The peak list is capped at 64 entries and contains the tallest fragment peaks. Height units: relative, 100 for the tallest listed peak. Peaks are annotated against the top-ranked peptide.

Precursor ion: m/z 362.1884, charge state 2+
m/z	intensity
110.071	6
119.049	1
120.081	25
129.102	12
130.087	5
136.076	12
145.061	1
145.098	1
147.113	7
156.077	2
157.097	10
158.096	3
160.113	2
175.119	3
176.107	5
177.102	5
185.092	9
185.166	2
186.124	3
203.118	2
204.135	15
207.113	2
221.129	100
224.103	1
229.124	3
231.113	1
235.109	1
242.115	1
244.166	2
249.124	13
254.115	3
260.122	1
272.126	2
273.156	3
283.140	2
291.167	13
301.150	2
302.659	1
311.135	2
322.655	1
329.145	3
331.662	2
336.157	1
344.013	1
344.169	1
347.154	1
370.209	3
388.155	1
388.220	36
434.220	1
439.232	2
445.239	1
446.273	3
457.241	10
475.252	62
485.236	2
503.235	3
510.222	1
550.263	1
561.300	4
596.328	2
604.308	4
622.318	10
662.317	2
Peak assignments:
147.11,y(1) +K
204.14,y(2) +G
291.17,y(3) +S
388.22,y(4) +P
475.25,y(5) +S
622.32,y(6) +F
249.12,b(2) +TF
336.16,b(3) +S
129.10,y(1)-H2O
130.09,y(1)-NH3
186.12,y(2)-H2O
273.16,y(3)-H2O
370.21,y(4)-H2O
457.24,y(5)-H2O
229.12,y(5)-H2O^2+
604.31,y(6)-H2O
302.66,y(6)-H2O^2+
231.11,b(2)-H2O
221.13,a(2)
145.06,int. SG
157.10,int. SP-CO
185.09,int. SP
207.11,int. FS-CO
224.10,int. PSG-H2O
235.11,int. FS
242.12,int. PSG
254.12,int. SPS-H2O
272.13,int. SPS
329.15,int. SPSG
120.08,imm(F)
Rank 1: TFSPSGK
Conf.: 0.99
Modifications: none
Elemental formula: C32H50N8O11
Mass error: +3.2 ppm
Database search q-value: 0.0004
Neutral mass: 722.362 Da
Peptide ends: one end was not made by the enzyme

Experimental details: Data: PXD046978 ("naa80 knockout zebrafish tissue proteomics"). The sample material stems from Danio rerio. The sample: material: gut; genotype: wild type. enzyme=trypsin. Tandem mass spectra were obtained on Orbitrap Exploris 480 by means of HCD fragmentation.